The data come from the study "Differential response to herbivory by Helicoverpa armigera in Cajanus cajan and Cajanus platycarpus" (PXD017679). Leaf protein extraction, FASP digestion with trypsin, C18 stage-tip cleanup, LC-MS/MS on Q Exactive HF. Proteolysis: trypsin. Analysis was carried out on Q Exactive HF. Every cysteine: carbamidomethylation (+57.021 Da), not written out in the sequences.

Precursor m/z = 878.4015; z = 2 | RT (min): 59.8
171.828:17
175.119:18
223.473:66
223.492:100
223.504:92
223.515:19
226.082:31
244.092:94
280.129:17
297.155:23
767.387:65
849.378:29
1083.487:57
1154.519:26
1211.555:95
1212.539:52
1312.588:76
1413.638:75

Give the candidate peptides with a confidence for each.
  ENVTTGASNDFMQVSR, 0.99

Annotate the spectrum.
m/z 175.119: y1
m/z 767.387: y6
m/z 1083.487: y9
m/z 1154.519: y10
m/z 1211.555: y11
m/z 1312.588: y12
m/z 1413.638: y13
m/z 244.092: b2
m/z 226.082: b2-H2O